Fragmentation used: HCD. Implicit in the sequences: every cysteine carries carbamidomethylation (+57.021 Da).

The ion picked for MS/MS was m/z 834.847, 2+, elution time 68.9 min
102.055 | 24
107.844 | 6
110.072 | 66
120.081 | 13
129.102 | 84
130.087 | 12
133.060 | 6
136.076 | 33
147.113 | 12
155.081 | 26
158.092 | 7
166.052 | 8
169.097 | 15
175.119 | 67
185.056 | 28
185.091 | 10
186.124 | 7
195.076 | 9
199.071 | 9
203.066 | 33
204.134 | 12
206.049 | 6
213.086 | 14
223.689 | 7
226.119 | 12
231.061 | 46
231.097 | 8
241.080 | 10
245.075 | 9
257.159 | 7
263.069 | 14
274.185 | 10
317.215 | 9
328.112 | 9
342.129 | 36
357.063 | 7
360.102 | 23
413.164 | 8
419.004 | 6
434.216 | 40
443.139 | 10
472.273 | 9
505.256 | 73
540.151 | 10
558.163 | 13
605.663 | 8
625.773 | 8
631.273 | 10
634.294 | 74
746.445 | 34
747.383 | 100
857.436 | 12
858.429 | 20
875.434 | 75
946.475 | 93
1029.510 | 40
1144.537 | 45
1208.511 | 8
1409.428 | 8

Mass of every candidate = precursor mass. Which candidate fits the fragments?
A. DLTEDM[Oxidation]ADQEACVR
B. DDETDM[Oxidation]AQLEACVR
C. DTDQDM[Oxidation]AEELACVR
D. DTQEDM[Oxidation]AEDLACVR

B (DDETDM[Oxidation]AQLEACVR). Matched b and y ions by option: 5 for A, 10 for B, 5 for C and 4 for D.

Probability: 0.99
Assignments: 747.383 (y6), 946.475 (y8), 875.434 (y7), 634.294 (y5), 505.256 (y4), 175.119 (y1), 231.061 (b2), 1144.537 (y10-CH4SO), 1029.510 (y9-CH4SO), 434.216 (y3), 203.066 (a2), 102.055 (immonium E), 360.102 (b3), 213.086 (int. ET-H2O), 263.069 (int. DM[Oxidation]), 558.163 (b5-H2O), 857.436 (y7-H2O), 443.139 (b4-H2O), 274.185 (y2), 245.075 (int. DE), 231.097 (int. ET), 158.092 (y1-NH3), 257.159 (y2-NH3)